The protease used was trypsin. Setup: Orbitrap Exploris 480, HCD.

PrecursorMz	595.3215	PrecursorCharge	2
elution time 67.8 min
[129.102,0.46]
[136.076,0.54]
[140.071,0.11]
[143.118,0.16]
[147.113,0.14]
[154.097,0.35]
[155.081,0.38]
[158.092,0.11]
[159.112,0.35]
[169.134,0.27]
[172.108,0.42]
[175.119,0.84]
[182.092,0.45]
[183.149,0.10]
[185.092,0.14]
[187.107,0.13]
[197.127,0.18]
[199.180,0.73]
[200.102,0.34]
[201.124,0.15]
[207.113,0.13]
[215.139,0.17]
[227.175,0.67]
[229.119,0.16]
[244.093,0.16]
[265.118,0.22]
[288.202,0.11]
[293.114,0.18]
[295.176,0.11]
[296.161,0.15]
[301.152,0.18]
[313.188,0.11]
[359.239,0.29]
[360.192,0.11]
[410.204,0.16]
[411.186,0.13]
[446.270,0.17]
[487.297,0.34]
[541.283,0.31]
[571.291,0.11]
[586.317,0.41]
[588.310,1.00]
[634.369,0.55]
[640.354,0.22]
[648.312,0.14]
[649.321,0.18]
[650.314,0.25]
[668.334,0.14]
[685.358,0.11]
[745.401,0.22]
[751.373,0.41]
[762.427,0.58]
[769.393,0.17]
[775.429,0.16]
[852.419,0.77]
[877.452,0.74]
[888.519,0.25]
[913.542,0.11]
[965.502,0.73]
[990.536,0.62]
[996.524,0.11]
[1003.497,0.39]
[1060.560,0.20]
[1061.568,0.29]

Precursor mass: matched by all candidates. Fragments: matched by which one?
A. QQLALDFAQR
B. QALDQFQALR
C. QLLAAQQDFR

B, i.e. QALDQFQALR. In terms of matched b and y ions, the counts are 2 for A, 11 for B and 2 for C.

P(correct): 99%
Ion assignments: y1 175.119 | y2 288.202 | y3 359.239 | y4 487.297 | y5 634.369 | y6 762.427 | y7 877.452 | y8 990.536 | y9 1061.568 | b2 200.102 | b3 313.188 | y1-NH3 158.092 | y6-NH3 745.401 | b2-H2O 182.092 | b3-H2O 295.176 | b3-NH3 296.161 | b4-H2O 410.204 | b4-NH3 411.186 | a2 172.108 | p-H2O^2 586.317